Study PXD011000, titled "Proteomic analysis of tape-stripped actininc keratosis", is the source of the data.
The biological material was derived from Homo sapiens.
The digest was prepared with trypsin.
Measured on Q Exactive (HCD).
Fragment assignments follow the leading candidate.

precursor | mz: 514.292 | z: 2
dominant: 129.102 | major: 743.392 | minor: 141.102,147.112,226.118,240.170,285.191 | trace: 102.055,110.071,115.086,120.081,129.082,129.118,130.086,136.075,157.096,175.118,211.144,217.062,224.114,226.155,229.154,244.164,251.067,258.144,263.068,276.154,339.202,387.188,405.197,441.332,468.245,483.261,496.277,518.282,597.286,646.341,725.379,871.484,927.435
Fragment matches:
- y1+, 147.112
- y2+, 276.154
- y3+, 405.197
- y4+, 518.282
- y5+, 646.341
- y6+, 743.392
- y7+, 871.484
- b1+, 157.096
- b2+, 285.191
- y1-NH3+, 130.086
- y2-H2O+, 258.144
- y3-H2O+, 387.188
- y6-H2O+, 725.379
- a1+, 129.102
- int PQ, 226.118
- int KP, 226.155
- int PQL, 339.202
- int PQLE, 468.245
- int PQLEE, 597.286
- immonium E, 102.055
Assignment: (+57.02)-VKPQLEEK (confidence 0.90)
Elemental formula: C45H78N12O15; Explained intensity: 77%; Protein: Cystatin-A (CSTA, P01040); Position in protein: 23-30; Taxon: Homo sapiens; Precursor neutral mass: 1026.569 Da; Residues the ladder does not order: none